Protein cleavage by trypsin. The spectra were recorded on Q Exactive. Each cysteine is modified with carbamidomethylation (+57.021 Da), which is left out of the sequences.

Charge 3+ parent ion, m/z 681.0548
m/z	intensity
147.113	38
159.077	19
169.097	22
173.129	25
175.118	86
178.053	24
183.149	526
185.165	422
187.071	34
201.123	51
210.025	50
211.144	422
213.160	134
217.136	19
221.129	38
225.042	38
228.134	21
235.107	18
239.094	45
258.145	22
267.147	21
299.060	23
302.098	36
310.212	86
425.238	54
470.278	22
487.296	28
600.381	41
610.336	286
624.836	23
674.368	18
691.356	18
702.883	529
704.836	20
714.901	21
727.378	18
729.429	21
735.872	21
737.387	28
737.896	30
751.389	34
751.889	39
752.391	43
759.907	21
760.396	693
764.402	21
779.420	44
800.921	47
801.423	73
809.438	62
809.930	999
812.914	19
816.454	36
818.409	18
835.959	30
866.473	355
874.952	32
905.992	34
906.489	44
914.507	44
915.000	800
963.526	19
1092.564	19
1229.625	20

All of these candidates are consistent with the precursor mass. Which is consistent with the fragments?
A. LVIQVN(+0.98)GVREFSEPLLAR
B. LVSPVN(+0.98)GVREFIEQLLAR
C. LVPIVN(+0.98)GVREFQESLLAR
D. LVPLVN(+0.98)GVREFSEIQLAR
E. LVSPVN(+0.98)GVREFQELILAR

Select D (LVPLVN(+0.98)GVREFSEIQLAR). In terms of matched b and y ions, the counts are 3 for A, 5 for B, 13 for C, 16 for D and 3 for E.

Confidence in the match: secure, 99%
Peak labels: y1 = 175.118; internal PL-CO = 183.149; a2 = 185.165; internal PL = 211.144; b2 = 213.160; internal FS = 235.107; b3 = 310.212; internal PLVN(+0.98) = 425.238; y4-NH3 = 470.278; y4 = 487.296; y5 = 600.381; y16+++ = 610.336; y10++ = 624.836; y11++ = 674.368; y12++ = 702.883; y6 = 729.429; y13-H2O++ = 751.389; y13-NH3++ = 751.889; y13-NH3++ isotope = 752.391; y13++ = 760.396; y14-H2O++ = 800.921; y14-NH3++ = 801.423; y14++ = 809.930; y7 = 816.454; y15++ = 866.473; y16-H2O++ = 905.992; y16-NH3++ = 906.489; y16++ = 915.000; y8 = 963.526; y9 = 1092.564